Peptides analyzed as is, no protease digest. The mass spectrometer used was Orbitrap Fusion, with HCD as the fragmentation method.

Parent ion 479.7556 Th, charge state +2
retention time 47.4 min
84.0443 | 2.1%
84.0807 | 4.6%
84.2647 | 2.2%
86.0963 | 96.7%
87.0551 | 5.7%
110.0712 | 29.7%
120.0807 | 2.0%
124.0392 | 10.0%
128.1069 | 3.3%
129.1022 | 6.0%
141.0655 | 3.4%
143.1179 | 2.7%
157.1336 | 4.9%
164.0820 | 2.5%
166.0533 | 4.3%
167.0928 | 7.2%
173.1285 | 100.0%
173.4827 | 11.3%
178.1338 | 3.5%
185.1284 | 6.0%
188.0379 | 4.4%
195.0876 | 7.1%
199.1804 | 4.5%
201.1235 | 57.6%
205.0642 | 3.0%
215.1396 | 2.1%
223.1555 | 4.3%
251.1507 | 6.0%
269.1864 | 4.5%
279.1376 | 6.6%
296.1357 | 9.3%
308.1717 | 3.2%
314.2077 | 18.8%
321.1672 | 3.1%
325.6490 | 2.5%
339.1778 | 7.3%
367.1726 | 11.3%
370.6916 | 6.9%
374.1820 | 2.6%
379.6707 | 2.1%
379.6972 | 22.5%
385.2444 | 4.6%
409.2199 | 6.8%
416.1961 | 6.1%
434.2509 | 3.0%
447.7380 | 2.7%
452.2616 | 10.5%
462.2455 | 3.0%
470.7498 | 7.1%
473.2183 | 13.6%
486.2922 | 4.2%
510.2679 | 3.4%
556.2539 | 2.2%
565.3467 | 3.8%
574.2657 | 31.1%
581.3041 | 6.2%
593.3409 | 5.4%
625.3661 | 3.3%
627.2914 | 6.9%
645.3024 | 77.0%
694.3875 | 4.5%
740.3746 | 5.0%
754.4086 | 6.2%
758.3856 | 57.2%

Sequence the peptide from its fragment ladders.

Charge 2+ and m/z 479.7556 put the neutral mass of the precursor at 957.497 Da.

For the y series, read from the C-terminus and start from water plus a proton (19.018):
y1 166.0533: +147.0355 = M(+15.99)
y2 279.1376: +113.0843 = L/I
y3 416.1961: +137.0585 = H
y4 473.2183: +57.0222 = G
y5 574.2657: +101.0474 = T
y6 645.3024: +71.0367 = A
y7 758.3856: +113.0832 = L/I
Beyond the last y ion, up to the whole peptide (MH+): 200.12 = a gap (could be L/I + S, or T + V, in either order)

b ladder (N-terminus first), start = proton (1.007):
b2 201.1235: +200.1162 = a gap (could be L/I + S, or T + V, in either order)
b3 314.2077: +113.0842 = L/I
b4 385.2444: +71.0367 = A
b5 486.2922: +101.0478 = T

These steps get as far as <200.1162>LATGHLM(ox), leaving the gaps open. Read L as L or I.

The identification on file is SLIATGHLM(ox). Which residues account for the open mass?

200.1162: SL, 200.116 by calculation
Whole peptide: calculated 957.495 Da, measured 957.497.

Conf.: high, 99%
Fragment assignments:
mz,ion
166.05,y1
279.14,y2
416.20,y3
473.22,y4
574.27,y5
645.30,y6
758.39,y7
379.70,y7(2+)
201.12,b2
314.21,b3
385.24,b4
486.29,b5
215.14,y2-64
409.22,y4-64
510.27,y5-64
556.25,y5-18
581.30,y6-64
627.29,y6-18
694.39,y7-64
740.37,y7-18
370.69,y7-18(2+)
173.13,a2
470.75,precursor-18(2+)
157.13,int IA-28
167.09,int GH-28
185.13,int IA
195.09,int GH
223.16,int HL-28
251.15,int HL
296.14,int TGH
308.17,int GHL
367.17,int ATGH
86.10,imm L/I
110.07,imm H